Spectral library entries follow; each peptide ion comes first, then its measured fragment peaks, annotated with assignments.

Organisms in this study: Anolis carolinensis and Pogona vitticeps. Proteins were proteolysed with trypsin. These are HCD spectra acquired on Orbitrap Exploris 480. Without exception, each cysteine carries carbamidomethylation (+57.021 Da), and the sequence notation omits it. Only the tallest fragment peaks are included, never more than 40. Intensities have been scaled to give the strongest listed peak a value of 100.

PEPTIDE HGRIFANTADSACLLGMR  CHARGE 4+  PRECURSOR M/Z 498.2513
110.072  12 (imm. H) | 116.017  10 | 129.103  12 | 133.043  69 (imm. C(cam)) | 136.077  10 | 158.093  10 (y1-NH3) |
175.120  24 (y1) | 226.099  8 | 240.099  11 | 243.135  11 | 246.128  12 | 257.127  19 |
306.162  7 (y2) | 346.156  8 (y3-NH3) | 363.183  76 (y3) | 371.193  12 | 398.717  16 (b7++) | 440.235  19 (b8-H2O++) |
449.240  40 (b8++) | 475.756  13 (b9-H2O++) | 476.267  100 (y4) | 484.759  23 (b9++) | 533.761  11 (b10-NH3++) | 542.272  81 (b10++) |
576.785  78 (b11-H2O++) | 585.787  60 (b11++) | 589.350  57 (y5) | 598.304  9 | 612.300  28 (b12-H2O++) | 621.305  20 (b12++) |
629.820  10 | 655.814  21 | 682.384  7 (b6) | 687.322  8 | 701.320  13 (b13++) | 749.381  42 (y6) |
796.429  12 (b7) | 897.487  8 (b8) | 1241.608  8 (b12) | 1242.589  8
Confidence in the match: 99%